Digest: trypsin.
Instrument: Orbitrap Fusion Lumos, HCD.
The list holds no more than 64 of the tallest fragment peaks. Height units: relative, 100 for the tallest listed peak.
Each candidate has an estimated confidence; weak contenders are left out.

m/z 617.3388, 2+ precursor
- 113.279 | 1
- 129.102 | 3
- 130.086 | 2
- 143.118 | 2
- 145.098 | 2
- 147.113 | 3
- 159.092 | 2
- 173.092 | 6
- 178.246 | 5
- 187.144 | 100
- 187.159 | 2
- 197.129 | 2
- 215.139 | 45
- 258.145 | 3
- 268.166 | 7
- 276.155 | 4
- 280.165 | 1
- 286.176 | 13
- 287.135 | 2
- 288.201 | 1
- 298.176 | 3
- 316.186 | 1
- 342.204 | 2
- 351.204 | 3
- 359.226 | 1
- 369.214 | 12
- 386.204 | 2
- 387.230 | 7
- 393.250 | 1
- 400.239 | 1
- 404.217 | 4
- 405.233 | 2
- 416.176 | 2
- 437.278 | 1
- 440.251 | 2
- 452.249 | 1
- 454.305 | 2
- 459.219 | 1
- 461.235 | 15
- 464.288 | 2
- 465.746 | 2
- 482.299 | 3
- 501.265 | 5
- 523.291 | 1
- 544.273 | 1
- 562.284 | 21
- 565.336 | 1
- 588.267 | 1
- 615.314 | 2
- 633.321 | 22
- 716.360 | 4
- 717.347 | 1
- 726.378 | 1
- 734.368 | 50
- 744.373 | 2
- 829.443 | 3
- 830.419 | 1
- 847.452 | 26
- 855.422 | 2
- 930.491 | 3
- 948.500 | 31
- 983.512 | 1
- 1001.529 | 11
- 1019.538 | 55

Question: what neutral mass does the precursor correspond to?
In daltons, 1232.663, from (m/z − 1.00728) × 2.

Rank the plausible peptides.
TLATLTATGQEK, firm

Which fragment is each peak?
| m/z | ion |
|---|---|
| 129.10 | y1-H2O |
| 130.09 | y1-NH3 |
| 145.10 | int(AT-CO) |
| 147.11 | y1 |
| 173.09 | int(AT) |
| 187.14 | a2 |
| 197.13 | b2-H2O |
| 215.14 | b2 |
| 258.15 | y2-H2O |
| 268.17 | b3-H2O |
| 276.16 | y2 |
| 286.18 | b3 |
| 287.14 | int(TGQ) |
| 298.18 | int(TLT-H2O) |
| 316.19 | int(TLT) |
| 369.21 | b4-H2O |
| 386.20 | y3-H2O |
| 404.22 | y3 |
| 416.18 | int(TGQE) |
| 461.24 | y4 |
| 465.75 | y9-H2O^2+ |
| 482.30 | b5-H2O |
| 501.27 | y10-H2O^2+ |
| 544.27 | y5-H2O |
| 562.28 | y5 |
| 615.31 | y6-H2O |
| 633.32 | y6 |
| 716.36 | y7-H2O |
| 717.35 | y7-NH3 |
| 734.37 | y7 |
| 829.44 | y8-H2O |
| 830.42 | y8-NH3 |
| 847.45 | y8 |
| 930.49 | y9-H2O |
| 948.50 | y9 |
| 1001.53 | y10-H2O |
| 1019.54 | y10 |

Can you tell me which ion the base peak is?
The signal at m/z 187.144 corresponds to a2, namely the first 2 residues (TL), charge 1+, minus CO.

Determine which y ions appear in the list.
y1, y2, y3, y4, y5, y6, y7, y8, y9 and y10.

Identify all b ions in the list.
b2 and b3.